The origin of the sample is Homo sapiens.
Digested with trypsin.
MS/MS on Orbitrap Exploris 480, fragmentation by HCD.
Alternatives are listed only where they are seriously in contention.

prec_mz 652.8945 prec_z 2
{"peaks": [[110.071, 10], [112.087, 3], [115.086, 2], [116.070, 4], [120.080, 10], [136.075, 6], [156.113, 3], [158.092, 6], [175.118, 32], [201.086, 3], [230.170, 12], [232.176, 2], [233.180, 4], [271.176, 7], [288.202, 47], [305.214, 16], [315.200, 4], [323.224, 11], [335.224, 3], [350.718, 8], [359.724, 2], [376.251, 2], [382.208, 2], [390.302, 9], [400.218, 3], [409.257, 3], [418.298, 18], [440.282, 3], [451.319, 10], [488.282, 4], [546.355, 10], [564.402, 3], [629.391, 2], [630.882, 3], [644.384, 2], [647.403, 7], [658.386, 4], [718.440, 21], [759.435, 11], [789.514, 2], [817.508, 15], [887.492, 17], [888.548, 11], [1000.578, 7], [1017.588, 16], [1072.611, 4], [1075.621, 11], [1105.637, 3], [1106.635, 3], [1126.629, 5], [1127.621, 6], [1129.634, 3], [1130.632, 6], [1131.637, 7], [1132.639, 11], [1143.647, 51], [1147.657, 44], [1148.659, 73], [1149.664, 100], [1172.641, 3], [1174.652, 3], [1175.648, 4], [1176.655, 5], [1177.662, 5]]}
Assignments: 112.087 immonium R-NH3, 158.092 y1-NH3, 175.118 y1, 271.176 y2-NH3, 288.202 y2, 305.214 intact tag, 390.302 a1, 400.218 y3-NH3, 418.298 b1, 488.282 y4, 546.355 b2, 629.391 b3-H2O, 644.384 parent-NH3++, 647.403 b3, 658.386 y6, 718.440 b4, 759.435 y7, 789.514 a5, 817.508 b5, 887.492 y8, 888.548 b6, 1017.588 b7
Putative peptide: [TMTpro]-LQTAVAELR (confidence 99%)
Calculated monoisotopic mass: 1303.7784 Da
Mass error: -3.1 ppm
Protein: Galactose-3-O-sulfotransferase 4 (GAL3ST4, Q96RP7)
Organism: Homo sapiens